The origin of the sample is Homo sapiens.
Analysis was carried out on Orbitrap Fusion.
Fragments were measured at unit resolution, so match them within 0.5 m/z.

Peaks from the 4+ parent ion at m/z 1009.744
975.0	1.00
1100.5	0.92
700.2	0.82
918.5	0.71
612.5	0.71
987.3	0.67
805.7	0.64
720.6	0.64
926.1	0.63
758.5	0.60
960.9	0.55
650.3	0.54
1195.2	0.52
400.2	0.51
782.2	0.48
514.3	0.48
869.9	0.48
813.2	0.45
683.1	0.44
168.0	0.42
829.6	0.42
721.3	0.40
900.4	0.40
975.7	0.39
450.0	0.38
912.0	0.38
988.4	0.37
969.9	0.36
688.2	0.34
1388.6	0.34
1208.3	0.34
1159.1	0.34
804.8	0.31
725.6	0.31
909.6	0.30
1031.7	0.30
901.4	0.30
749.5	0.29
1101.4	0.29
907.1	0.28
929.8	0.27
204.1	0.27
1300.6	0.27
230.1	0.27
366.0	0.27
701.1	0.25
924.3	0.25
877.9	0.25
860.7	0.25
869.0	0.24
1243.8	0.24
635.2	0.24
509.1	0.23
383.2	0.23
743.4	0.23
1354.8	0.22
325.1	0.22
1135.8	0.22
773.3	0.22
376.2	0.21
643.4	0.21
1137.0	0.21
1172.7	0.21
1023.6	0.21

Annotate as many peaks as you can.
1100.5 [y10+], 700.2 [y6+], 918.5 [b13++], 987.3 [y9+], 805.7 [b19+++], 926.1 [b14-H3PO4++], 758.5 [b17+++], 400.2 [y3+], 782.2 [b18+++], 514.3 [y4+], 813.2 [y7+], 829.6 [b20+++], 900.4 [y8+], 988.4 [y9+ iso1], 1208.3 [b19++], 1159.1 [b19-H3PO4++], 804.8 [b11++], 1031.7 [b16-H3PO4++], 749.5 [b18-H3PO4+++], 1101.4 [y10+ iso1], 1300.6 [y12+], 701.1 [y6+ iso1], 1243.8 [b20++], 383.2 [y3-NH3+], 773.3 [b19-H3PO4+++], 643.4 [y5+], 1172.7 [b18++], 1023.6 [b15++ or b7-H3PO4+]

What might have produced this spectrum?
[+229.1629]-GERPRS[+79.9663]EEDNELNLPNLAAAYSSILSSLGENPQR, probability 99%

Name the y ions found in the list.
y3, y4, y5, y6, y7, y8, y9, y10 and y12.